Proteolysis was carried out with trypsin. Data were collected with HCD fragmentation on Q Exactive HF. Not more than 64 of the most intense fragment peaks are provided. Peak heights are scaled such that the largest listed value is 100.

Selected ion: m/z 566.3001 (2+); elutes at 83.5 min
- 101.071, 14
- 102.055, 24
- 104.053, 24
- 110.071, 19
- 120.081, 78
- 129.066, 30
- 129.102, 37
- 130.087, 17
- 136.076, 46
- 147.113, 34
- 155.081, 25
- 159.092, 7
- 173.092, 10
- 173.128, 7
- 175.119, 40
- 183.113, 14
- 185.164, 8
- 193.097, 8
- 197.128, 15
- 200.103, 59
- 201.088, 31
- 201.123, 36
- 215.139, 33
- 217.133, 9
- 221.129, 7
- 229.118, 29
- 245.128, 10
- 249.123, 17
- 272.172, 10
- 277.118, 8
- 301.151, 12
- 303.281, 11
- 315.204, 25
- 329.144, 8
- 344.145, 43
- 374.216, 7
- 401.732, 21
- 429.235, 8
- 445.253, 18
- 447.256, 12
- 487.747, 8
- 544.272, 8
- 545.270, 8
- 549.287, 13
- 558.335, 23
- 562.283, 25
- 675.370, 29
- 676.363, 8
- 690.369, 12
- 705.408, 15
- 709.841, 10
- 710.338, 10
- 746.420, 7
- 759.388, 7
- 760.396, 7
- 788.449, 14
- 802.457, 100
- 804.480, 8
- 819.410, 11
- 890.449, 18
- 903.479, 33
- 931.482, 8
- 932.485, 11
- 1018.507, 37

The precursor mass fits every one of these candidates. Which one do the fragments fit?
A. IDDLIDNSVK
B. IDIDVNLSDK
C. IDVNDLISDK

A, peptide IDDLIDNSVK.

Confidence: near certain, 99%
Peak annotations:
m/z 129.102: y(1)-H2O
m/z 130.087: y(1)-NH3
m/z 147.113: y(1)
m/z 201.123: a(2)
m/z 229.118: b(2)
m/z 301.151: int(NSV)
m/z 315.204: y(3)-H2O
m/z 344.145: b(3)
m/z 447.256: y(4)
m/z 544.272: y(5)-H2O
m/z 562.283: y(5)
m/z 675.370: y(6)
m/z 788.449: y(7)
m/z 903.479: y(8)
m/z 1018.507: y(9)